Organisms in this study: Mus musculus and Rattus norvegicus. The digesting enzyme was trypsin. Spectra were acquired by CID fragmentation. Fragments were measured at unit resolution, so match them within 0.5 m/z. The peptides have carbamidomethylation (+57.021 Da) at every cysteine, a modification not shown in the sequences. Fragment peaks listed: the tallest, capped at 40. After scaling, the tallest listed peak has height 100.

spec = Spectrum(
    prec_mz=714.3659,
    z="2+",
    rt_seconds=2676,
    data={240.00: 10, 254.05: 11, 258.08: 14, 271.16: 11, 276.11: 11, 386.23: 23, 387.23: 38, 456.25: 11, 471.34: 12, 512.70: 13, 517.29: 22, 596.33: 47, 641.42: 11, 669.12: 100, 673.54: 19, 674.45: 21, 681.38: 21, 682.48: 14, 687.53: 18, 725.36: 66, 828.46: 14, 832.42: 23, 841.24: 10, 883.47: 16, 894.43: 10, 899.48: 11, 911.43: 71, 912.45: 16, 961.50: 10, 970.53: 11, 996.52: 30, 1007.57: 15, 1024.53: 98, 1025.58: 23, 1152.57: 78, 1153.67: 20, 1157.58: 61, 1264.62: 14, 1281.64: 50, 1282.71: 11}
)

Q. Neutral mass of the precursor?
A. 1426.717 Da; that is (m/z − 1.00728) times 2.

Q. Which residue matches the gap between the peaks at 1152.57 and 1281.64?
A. They sit 129.07 apart, and that matches glutamate (E) (residue mass 129.04).

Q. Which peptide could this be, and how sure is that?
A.
  NRPVEEWLQEK, very strong

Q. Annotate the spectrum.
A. 276.11 -> y(2), 517.29 -> y(4), 832.42 -> y(6), 961.50 -> y(7), 1157.58 -> y(9), 271.16 -> b(2), 596.33 -> b(5), 725.36 -> b(6), 911.43 -> b(7), 456.25 -> b(7)^2+, 1024.53 -> b(8), 1152.57 -> b(9), 1281.64 -> b(10), 641.42 -> b(10)^2+, 258.08 -> y(2)-H2O, 386.23 -> y(3)-H2O, 387.23 -> y(3)-NH3, 254.05 -> b(2)-NH3, 894.43 -> b(7)-NH3, 1007.57 -> b(8)-NH3, 1264.62 -> b(10)-NH3, 883.47 -> a(7), 996.52 -> a(8), 912.45 -> b(7) isotope, 1025.58 -> b(8) isotope, 1153.67 -> b(9) isotope, 1282.71 -> b(10) isotope

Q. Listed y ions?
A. y2, y4, y6, y7 and y9.

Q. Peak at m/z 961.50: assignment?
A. The ion y(7) accounts for m/z 961.50: the last 7 residues (EEWLQEK), charge 1+.